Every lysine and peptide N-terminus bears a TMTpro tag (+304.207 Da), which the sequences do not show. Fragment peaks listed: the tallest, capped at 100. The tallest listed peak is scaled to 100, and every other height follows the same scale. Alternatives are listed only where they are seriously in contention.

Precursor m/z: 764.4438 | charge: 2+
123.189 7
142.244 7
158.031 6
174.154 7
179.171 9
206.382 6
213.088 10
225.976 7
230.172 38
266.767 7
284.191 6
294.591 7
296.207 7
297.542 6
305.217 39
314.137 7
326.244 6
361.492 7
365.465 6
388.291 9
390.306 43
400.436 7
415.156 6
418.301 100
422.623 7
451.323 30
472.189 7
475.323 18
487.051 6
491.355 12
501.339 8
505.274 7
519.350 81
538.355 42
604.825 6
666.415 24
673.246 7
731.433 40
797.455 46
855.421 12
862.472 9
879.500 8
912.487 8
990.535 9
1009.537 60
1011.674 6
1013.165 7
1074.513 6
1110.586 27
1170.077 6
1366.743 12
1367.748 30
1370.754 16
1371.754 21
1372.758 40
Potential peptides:
- LTPDMQSK - 0.99
Mods: only the fixed ones
Elemental formula: C54[13C]14H116N12[15N]4O20S
Precursor mass error: +7.0 ppm
Backbone bonds with an ion: 7 of 7
Protein's organism: Mus musculus
Residues the ladder does not order: none
Peak annotations: 418.301 = b1, 519.350 = b2, 1009.537 = y6, 797.455 = y4, 390.306 = a1, 538.355 = y2, 731.433 = b4, 305.217 = whole tag, 451.323 = y1, 1110.586 = y7, 666.415 = y3, 491.355 = a2, 213.088 = int PD, 862.472 = b5, 990.535 = b6, 912.487 = y5, 501.339 = b2-H2O, 505.274 = y6++, 472.189 = int PDMQ, 314.137 = int TPD

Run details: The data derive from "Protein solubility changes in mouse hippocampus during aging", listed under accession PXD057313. The sample was taken from Mus musculus. Digestion was done with trypsin. Fragmentation: HCD; instrument: Orbitrap Exploris 480.